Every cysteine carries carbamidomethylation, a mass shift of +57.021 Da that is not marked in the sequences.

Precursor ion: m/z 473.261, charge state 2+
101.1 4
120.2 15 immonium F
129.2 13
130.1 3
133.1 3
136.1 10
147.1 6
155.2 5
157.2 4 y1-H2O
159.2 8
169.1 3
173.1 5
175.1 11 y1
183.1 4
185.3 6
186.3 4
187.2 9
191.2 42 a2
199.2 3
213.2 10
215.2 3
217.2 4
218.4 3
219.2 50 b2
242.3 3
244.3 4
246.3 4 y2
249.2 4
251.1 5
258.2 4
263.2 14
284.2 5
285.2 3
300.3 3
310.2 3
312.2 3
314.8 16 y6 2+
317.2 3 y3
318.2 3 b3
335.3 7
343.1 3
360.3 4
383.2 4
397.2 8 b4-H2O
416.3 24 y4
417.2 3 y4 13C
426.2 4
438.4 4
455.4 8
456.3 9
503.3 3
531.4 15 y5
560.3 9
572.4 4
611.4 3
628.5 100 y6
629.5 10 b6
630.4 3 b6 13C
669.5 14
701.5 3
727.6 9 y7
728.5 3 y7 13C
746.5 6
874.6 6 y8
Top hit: AFVPDVAAR
Confidence: near certain
Elemental formula: C43H68N12O12; Calculated mass: 944.5080 Da; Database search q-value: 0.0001; Protein's organism: Deinococcus radiodurans; Observed mass: 944.507 Da; Order not fixed by the main ion series: none

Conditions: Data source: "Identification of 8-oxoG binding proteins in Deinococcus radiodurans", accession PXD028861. Species: Deinococcus radiodurans R1 = ATCC 13939 = DSM 20539. The sample: strain: R1 (ATCC 13939); material: whole-cell lysate; genotype: wild type; treatment: 8-oxoG-modified RNA bait; medium: TGY; time: harvested at OD600 0.8; extract: RNA affinity pull-down eluate. Cleavage enzyme: trypsin. The technique used to fragment the peptides was HCD. Fragment m/z values are accurate only to about 0.5.